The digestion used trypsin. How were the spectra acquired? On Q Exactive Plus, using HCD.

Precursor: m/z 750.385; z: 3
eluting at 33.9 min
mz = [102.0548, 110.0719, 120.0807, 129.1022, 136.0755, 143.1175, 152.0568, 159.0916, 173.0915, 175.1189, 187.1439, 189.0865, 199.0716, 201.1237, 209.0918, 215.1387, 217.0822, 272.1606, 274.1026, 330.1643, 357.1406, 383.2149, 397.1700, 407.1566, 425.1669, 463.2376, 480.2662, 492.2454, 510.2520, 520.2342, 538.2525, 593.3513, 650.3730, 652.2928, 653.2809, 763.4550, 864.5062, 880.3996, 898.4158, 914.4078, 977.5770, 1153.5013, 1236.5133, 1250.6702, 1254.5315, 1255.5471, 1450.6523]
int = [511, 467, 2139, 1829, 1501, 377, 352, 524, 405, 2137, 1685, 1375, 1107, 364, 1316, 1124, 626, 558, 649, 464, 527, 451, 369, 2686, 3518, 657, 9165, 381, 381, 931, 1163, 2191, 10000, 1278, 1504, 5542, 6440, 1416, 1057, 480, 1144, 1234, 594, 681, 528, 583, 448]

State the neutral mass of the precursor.
That works out to 2248.133 Da: (m/z − 1.00728) × 3.

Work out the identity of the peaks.
- 175.1189: y1 +R
- 383.2149: y3 +AH
- 480.2662: y4 +P
- 593.3513: y5 +I
- 650.3730: y6 +G
- 763.4550: y7 +I
- 864.5062: y8 +T
- 898.4158: b8
- 463.2376: y4-NH3
- 209.0918: b2-NH3
- 425.1669: b4-NH3
- 538.2525: b5-NH3
- 652.2928: b6-H2O
- 653.2809: b6-NH3
- 880.3996: b8-H2O
- 1153.5013: b11-H2O
- 187.1439: TL-CO internal
- 189.0865: DT-CO internal
- 199.0716: DT-H2O internal
- 215.1387: TL internal
- 217.0822: DT internal
- 272.1606: TIG internal
- 274.1026: TGD internal
- 330.1643: DTL internal
- 102.0548: imm E
- 110.0719: imm H

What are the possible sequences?
QPDTLDVETGDTLTIGIPAHR
ID confidence: 99%
Alternatives: none found